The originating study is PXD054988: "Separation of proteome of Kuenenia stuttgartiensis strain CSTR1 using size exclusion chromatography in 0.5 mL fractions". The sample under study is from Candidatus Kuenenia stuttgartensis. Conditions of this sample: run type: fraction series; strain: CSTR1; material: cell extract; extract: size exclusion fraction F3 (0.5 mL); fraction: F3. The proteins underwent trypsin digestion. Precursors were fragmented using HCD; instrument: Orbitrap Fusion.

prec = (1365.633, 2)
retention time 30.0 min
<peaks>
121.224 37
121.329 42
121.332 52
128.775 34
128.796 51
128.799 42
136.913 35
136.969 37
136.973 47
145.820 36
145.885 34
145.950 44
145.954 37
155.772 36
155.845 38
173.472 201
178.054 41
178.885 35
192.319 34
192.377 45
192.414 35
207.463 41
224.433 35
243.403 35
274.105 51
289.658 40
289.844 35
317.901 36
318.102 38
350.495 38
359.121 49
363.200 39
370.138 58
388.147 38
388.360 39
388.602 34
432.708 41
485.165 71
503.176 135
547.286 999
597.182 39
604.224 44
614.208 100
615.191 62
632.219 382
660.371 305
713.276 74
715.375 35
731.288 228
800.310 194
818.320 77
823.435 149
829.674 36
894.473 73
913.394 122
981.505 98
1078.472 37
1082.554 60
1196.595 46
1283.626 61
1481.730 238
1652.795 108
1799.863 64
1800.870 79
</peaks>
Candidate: [+57.0215]-DTNDEVSLFGNPTSNTSAYLPSSTR [leaning, 70%]
Precursor neutral mass: 2729.251 Da
Peaks accounted for:
<peaks>
121.224 37 [n/a]
121.329 42 [n/a]
121.332 52 [n/a]
128.775 34 [n/a]
128.796 51 [n/a]
128.799 42 [n/a]
136.913 35 [n/a]
136.969 37 [n/a]
136.973 47 [n/a]
145.820 36 [n/a]
145.885 34 [n/a]
145.950 44 [n/a]
145.954 37 [n/a]
155.772 36 [n/a]
155.845 38 [n/a]
173.472 201 [n/a]
178.054 41 [n/a]
178.885 35 [n/a]
192.319 34 [n/a]
192.377 45 [n/a]
192.414 35 [n/a]
207.463 41 [n/a]
224.433 35 [n/a]
243.403 35 [n/a]
274.105 51 [b2]
289.658 40 [n/a]
289.844 35 [n/a]
317.901 36 [n/a]
318.102 38 [n/a]
350.495 38 [n/a]
359.121 49 [int(NDE)]
363.200 39 [y3]
370.138 58 [b3-H2O]
388.147 38 [b3]
388.360 39 [n/a]
388.602 34 [n/a]
432.708 41 [n/a]
485.165 71 [b4-H2O]
503.176 135 [b4]
547.286 999 [y5]
597.182 39 [n/a]
604.224 44 [a5]
614.208 100 [b5-H2O]
615.191 62 [b5-NH3]
632.219 382 [b5]
660.371 305 [y6]
713.276 74 [b6-H2O]
715.375 35 [n/a]
731.288 228 [b6]
800.310 194 [b7-H2O]
818.320 77 [b7]
823.435 149 [y7]
829.674 36 [n/a]
894.473 73 [y8]
913.394 122 [b8-H2O]
981.505 98 [y9]
1078.472 37 [b9]
1082.554 60 [y10]
1196.595 46 [y11]
1283.626 61 [y12]
1481.730 238 [y14]
1652.795 108 [y16]
1799.863 64 [y17]
1800.870 79 [y17 isotope]
</peaks>